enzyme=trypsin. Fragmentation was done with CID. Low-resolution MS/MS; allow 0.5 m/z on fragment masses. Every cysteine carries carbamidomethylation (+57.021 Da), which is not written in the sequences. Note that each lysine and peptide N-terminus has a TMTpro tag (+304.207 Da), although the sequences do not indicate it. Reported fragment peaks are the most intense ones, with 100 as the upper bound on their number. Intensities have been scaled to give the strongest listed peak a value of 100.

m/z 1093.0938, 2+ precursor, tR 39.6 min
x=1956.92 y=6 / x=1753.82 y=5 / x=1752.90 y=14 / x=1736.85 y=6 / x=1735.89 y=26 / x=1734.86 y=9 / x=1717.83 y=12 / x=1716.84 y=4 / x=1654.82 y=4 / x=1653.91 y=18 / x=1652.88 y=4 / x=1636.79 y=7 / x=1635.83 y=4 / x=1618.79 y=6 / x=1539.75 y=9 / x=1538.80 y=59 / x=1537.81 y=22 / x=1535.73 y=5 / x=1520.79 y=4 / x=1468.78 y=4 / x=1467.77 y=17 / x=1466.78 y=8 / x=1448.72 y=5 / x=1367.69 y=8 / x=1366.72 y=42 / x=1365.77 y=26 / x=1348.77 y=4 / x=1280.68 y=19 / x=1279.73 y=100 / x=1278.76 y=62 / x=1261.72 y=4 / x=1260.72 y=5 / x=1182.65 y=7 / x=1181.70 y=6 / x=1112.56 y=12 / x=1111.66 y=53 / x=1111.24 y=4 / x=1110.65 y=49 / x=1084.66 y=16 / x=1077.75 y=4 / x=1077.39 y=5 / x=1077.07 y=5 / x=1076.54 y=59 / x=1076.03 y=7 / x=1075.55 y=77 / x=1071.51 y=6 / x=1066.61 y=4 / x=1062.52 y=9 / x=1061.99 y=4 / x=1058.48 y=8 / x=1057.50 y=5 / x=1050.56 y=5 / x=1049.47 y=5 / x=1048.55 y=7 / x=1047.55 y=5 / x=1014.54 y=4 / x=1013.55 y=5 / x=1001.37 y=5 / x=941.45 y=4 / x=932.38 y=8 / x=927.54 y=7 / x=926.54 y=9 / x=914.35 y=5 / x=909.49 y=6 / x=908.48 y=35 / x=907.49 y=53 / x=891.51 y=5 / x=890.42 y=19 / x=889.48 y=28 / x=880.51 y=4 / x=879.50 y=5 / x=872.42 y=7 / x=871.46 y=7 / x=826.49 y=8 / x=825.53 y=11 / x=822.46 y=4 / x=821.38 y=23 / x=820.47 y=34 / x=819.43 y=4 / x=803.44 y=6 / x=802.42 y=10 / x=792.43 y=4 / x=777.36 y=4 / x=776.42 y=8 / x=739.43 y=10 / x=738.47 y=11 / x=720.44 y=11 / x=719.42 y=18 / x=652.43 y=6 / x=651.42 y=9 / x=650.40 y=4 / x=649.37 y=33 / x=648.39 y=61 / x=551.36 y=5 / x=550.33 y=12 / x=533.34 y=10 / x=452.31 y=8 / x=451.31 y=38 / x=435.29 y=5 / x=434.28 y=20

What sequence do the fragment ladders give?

The 2+ precursor at m/z 1093.0938 corresponds to a neutral mass of 2184.173 Da.

y series, read from the C-terminus, starting from water plus a proton (19.018):
y1 451.31: +432.29 = K(+304.21)
y2 550.33: +99.02 = V
y3 651.42: +101.09 = T
y4 738.47: +87.05 = S
y5 825.53: +87.06 = S
y6 926.54: +101.01 = T
y7 1013.55: +87.01 = S
y8 1110.65: +97.10 = P
y9 1181.70: +71.05 = A
y10 1278.76: +97.06 = P
y11 1365.77: +87.01 = S
y12 1466.78: +101.01 = T
y13 1537.81: +71.03 = A
y14 1652.88: +115.07 = D
Gap from the last y ion to MH+: 532.30 = a gap, perhaps D + L/I, or E + V, or M + P, or N + N, after taking off the terminal +304.21

From a start of one proton (1.007), the b ions read from the N-terminal end:
b1 434.28: +433.27 = E with the terminal +304.21
b2 533.34: +99.06 = V
b3 648.39: +115.05 = D
b4 719.42: +71.03 = A
b5 820.47: +101.05 = T
b6 907.49: +87.02 = S
b8 1075.55: +168.06 = a gap, perhaps A + P
b ion 1734.86: +659.31 = an unread stretch
Interval from the last b ion to the full peptide (MH+ less H2O): 432.31 = K(+304.21)

The matched peptide is EVDATSPAPSTSSTVK, calculated mass 2184.177 Da.

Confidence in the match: 99%
Explained peaks: b1 at 434.28 | b1 iso1 at 435.29 | y1 at 451.31 | y1 iso1 at 452.31 | b2 at 533.34 | y2 at 550.33 | y2 iso1 at 551.36 | b3 at 648.39 | b3 iso1 at 649.37 | y3 at 651.42 | b4 at 719.42 | y4 at 738.47 | a5 at 792.43 | b5-H2O at 802.42 | b5 at 820.47 | b5 iso1 at 821.38 | y5 at 825.53 | y5 iso1 at 826.49 | a6 at 879.50 | b6-H2O at 889.48 | b6-H2O iso1 at 890.42 | b6 at 907.49 | b6 iso1 at 908.48 | y6 at 926.54 | y6 iso1 at 927.54 | y7 at 1013.55 | y7 iso1 at 1014.54 | a8 at 1047.55 | b8-H2O at 1057.50 | b8 at 1075.55 | y8 at 1110.65 | y9 at 1181.70 | y10-H2O at 1260.72 | y10 at 1278.76 | y11-NH3 at 1348.77 | y11 at 1365.77 | y12-H2O at 1448.72 | y12 at 1466.78 | y13-NH3 at 1520.79 | y13 at 1537.81 | y14 at 1652.88 | b15-H2O at 1716.84 | b15 at 1734.86